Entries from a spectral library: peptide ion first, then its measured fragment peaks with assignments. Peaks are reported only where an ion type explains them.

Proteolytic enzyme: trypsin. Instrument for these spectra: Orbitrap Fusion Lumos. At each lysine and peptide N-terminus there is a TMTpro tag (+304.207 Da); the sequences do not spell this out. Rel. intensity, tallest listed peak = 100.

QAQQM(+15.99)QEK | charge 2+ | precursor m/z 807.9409
305.215	4	cleaved tag
433.274	20	b1
451.321	11	y1
504.311	10	b2
580.363	6	y2
632.371	10	b3
691.396	3	y3-NH3
708.420	8	y3
732.433	3	a4
760.428	12	b4
775.943	100	parent-CH4SO++
791.460	8	y4-CH4SO
799.431	4	parent-NH3++
843.466	4	b5-CH4SO
855.461	3	y4
907.464	3	b5
919.518	3	y5-CH4SO
971.525	3	b6-CH4SO
1047.576	4	y6-CH4SO
1100.567	5	b7-CH4SO
1118.617	8	y7-CH4SO
1164.566	3	b7
1182.605	4	y7
Match confidence: 99%

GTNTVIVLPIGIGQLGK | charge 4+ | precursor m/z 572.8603
268.165	26	internal PIG
305.214	13	cleaved tag
451.319	68	y1
508.341	100	y2
577.329	20	b3
593.878	16	y9++
594.379	19	y9++ isotope
621.425	28	y3
660.362	27	b4-H2O
678.373	49	b4
777.441	50	b5
806.505	66	y5
890.524	20	b6
989.589	14	b7
Match confidence: 99%

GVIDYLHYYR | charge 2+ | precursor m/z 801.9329
110.071	12	Imm-H
175.119	15	y1
301.129	9	internal HY
305.214	5	cleaved tag
338.181	6	y2
362.236	11	b1
414.213	8	internal YLH
433.308	7	a2
461.304	13	b2
501.244	7	y3
551.814	24	b7++
574.386	7	b3
621.275	11	y4-NH3
633.343	6	b8++
638.302	13	y4
689.414	35	b4
751.383	5	y5
792.927	6	parent-H2O++
793.421	12	parent-NH3++
852.476	19	b5
897.421	7	y6-NH3
914.449	100	y6
965.561	38	b6
1029.476	11	y7
1102.626	7	b7
1142.561	11	y8
1241.631	7	y9
Match confidence: 99%

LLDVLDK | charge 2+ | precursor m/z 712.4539
305.213	25	cleaved tag
390.302	25	a1
418.297	68	b1
451.319	78	y1
531.381	26	b2
566.345	34	y2
646.408	100	b3
679.429	38	y3
703.448	8	parent-H2O++
717.484	7	a4
745.475	54	b4
778.497	43	y4
830.565	4	a5
858.559	32	b5
893.524	28	y5
973.587	48	b6
1006.607	36	y6
Match confidence: 99%